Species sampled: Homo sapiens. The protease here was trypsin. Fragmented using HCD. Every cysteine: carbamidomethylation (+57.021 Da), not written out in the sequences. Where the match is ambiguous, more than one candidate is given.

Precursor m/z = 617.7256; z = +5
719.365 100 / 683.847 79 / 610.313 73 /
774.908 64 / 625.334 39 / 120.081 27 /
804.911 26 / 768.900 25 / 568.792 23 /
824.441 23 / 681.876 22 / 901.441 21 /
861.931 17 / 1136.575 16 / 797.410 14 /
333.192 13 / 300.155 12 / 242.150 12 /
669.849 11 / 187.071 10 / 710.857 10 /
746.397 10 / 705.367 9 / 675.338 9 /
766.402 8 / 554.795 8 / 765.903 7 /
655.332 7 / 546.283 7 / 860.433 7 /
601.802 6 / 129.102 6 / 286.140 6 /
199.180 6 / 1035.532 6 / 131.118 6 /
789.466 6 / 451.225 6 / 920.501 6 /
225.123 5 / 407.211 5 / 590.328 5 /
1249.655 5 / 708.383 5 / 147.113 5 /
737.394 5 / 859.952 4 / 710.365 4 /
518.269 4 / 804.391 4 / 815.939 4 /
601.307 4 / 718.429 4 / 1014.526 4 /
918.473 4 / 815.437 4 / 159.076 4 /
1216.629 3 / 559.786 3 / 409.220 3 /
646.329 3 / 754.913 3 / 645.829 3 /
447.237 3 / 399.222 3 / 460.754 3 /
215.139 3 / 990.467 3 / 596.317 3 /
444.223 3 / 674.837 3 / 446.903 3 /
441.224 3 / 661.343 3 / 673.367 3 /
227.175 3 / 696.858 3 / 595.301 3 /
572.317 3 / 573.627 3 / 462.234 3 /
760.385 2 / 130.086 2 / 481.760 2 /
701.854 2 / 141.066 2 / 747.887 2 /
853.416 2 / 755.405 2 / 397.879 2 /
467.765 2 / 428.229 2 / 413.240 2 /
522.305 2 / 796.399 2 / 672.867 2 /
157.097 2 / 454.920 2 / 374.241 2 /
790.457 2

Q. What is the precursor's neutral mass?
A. The value is 3083.592 Da, the product of (m/z − 1.00728) and 5.

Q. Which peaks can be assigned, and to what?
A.
- y_1, 147.113
- y_2, 333.192
- y_3, 462.234
- y_4, 590.328
- y_5, 718.429
- y_6, 789.466
- y_7, 920.501
- y_7++, 460.754
- y_8, 1035.532
- y_8++, 518.269
- y_9, 1136.575
- y_9++, 568.792
- y_10, 1249.655
- y_10++, 625.334
- y_11++, 681.876
- y_11+++, 454.920
- y_12++, 746.397
- y_13++, 774.908
- y_14++, 824.441
- y_15++, 859.952
- b_9++, 481.760
- b_10++, 546.283
- b_11++, 610.313
- b_11+++, 407.211
- b_12++, 683.847
- b_13++, 719.365
- b_14++, 768.900
- b_15++, 797.410
- b_16++, 861.931
- b_17++, 918.473
- y_1-H2O, 129.102
- y_1-NH3, 130.086
- y_3-H2O, 444.223
- y_4-H2O, 572.317
- y_9-H2O++, 559.786
- y_11-H2O++, 672.867
- y_11-NH3++, 673.367
- y_12-H2O++, 737.394
- y_13-H2O++, 765.903
- y_13-NH3++, 766.402
- b_7-H2O, 760.385
- b_11-H2O++, 601.307
- b_11-NH3++, 601.802
- b_12-H2O++, 674.837
- b_12-NH3++, 675.338
- b_13-H2O++, 710.365
- b_13-NH3++, 710.857
- b_16-NH3++, 853.416
- internal SA-H2O, 141.066
- internal VG, 157.097
- internal SA, 159.076
- internal GE, 187.071
- internal II-CO, 199.180
- internal IT, 215.139
- internal II, 227.175
- internal VGE, 286.140
- internal GEI, 300.155
- internal VGEI, 399.222
- internal GEII, 413.240
- F immonium, 120.081

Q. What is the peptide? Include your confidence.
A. (-17.03)-QSSAKRHLAEQFAVGEIITDMAKKEWK, probability 0.99
Probable second peptide in the scan: IQWLTGHLPWEDNLK, 3+, precursor 617.32. Ions: b_2 242.150, y_3 374.241, b_3 428.229, y_6 804.391, y_7 901.441, y_8 1014.526